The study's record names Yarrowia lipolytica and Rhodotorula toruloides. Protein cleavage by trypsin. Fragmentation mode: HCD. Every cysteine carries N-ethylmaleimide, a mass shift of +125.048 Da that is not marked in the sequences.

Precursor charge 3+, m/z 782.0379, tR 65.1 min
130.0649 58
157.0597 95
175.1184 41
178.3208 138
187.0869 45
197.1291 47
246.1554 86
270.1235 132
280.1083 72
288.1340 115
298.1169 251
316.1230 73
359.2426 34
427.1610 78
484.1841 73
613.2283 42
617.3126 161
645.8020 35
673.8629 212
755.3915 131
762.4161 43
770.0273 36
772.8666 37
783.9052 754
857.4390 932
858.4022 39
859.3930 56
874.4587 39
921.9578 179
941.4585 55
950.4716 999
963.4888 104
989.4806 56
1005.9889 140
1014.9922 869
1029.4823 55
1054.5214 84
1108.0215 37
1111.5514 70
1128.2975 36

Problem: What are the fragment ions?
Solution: 175.1184 = y1 +R, 246.1554 = y2 +A, 963.4888 = y8, 617.3126 = y10^2 +NR, 673.8629 = y11^2 +I, 755.3915 = y12^2 +Y, 783.9052 = y13^2 +G, 857.4390 = y14^2 +F, 921.9578 = y15^2 +E, 950.4716 = y16^2 +G, 1014.9922 = y17^2 +E, 1108.0215 = y18^2 +W, 316.1230 = b2 +EW, 941.4585 = y16-H2O^2, 1005.9889 = y17-H2O^2, 298.1169 = b2-H2O, 427.1610 = b3-H2O, 484.1841 = b4-H2O, 613.2283 = b5-H2O, 288.1340 = a2

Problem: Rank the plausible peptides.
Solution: EWEGEFGYINRPSQLYEAR
Confidence: 99%
Next best: none